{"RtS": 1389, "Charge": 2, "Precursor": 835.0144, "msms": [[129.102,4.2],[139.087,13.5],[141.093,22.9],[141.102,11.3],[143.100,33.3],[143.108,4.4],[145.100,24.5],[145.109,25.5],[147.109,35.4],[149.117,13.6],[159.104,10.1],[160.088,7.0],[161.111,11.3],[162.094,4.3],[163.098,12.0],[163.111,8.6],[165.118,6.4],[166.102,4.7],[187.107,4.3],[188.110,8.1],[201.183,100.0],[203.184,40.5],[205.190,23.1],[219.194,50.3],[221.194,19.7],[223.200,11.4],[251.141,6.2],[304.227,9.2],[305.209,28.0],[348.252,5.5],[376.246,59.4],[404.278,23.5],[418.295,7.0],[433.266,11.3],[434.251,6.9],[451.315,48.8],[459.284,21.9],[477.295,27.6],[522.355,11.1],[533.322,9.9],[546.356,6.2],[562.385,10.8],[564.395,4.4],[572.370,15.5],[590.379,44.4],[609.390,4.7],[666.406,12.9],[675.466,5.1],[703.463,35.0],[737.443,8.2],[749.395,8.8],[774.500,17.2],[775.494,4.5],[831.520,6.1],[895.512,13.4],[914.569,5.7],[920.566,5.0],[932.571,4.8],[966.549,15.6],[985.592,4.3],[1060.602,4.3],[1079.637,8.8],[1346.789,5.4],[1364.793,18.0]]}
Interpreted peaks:
451.315	y1 +K(itraq8)
522.355	y2 +A
609.390	y3 +S
666.406	y4 +G
737.443	y5 +A
895.512	y7 +GT
966.549	y8 +A
1079.637	y9 +I
376.246	b1 +(itraq8)-A
477.295	b2 +T
590.379	b3 +L
703.463	b4 +I
774.500	b5 +A
831.520	b6 +G
932.571	b7 +T
459.284	b2-H2O
572.370	b3-H2O
914.569	b7-H2O
985.592	b8-H2O
348.252	a1
562.385	a3
675.466	a4
305.209	tag ion
Assignment: (itraq8)-ATLIAGTAGSAK(itraq8)
Probability: 0.90
Not ruled out: -
PTMs: an iTRAQ 8-plex tag on the N-terminus and an iTRAQ 8-plex tag on K12
Theoretical neutral mass: 1668.0031 Da
Matched intensity: 39%
Taxon: Microcystis aeruginosa
Observed mass: 1668.014 Da

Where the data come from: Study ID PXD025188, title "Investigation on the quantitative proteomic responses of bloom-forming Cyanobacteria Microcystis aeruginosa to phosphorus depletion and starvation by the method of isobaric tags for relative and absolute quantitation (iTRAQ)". The sample was sourced from Microcystis aeruginosa. Sample details: strain: FACHB-905; material: cells; medium: BG-11 with varied phosphorus; time: 7 days; mixed conditions: phosphorus 5.4 mg/L (2 replicates), 0.054 mg/L (3 replicates), 0 mg/L (3 replicates); fraction: SCX fraction 6. The digest was prepared with trypsin. Setup: Q Exactive HF, HCD.